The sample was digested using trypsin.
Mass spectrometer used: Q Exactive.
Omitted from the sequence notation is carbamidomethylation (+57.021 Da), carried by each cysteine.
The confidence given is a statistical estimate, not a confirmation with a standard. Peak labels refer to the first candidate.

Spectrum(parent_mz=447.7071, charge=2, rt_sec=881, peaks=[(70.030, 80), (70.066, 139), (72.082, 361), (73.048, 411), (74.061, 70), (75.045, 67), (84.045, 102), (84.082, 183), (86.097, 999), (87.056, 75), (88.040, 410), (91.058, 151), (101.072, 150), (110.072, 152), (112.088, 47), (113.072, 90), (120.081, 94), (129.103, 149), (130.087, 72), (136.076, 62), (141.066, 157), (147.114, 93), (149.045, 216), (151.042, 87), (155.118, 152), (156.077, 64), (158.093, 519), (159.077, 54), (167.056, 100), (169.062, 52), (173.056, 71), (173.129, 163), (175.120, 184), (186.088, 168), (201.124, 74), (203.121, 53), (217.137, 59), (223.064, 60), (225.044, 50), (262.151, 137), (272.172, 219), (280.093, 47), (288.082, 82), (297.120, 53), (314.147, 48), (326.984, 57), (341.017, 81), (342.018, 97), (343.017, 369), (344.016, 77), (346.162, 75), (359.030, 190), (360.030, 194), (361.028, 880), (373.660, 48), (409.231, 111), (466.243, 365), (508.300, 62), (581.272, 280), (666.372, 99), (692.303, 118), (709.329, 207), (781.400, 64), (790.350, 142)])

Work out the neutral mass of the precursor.
Applying (m/z − 1.00728) × 2 yields 893.400 Da.

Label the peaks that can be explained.
mz,ion
175.12,y1
262.15,y2
466.24,y4
581.27,y5
709.33,y6
186.09,b2
314.15,b3
692.30,y6-NH3
346.16,y6-H2O++
169.06,b2-NH3
297.12,b3-NH3
87.06,a1
158.09,a2
84.05,imm Q-NH3
88.04,imm D
101.07,imm Q
112.09,imm R-NH3
120.08,imm F

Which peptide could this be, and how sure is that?
NAQDGFSR
Confidence: 99%

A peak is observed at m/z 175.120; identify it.
You are looking at y1 at m/z 175.120, which corresponds to the last residue (R), charge 1+.

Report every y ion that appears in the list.
y1, y2, y4, y5 and y6.

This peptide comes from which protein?
Probable electron transfer flavoprotein subunit beta (MDCFG202_LOCUS369321, A0A9N8WVR3, Gibberella zeae), residues 324 to 331; it is shared, with other genes numbering 1.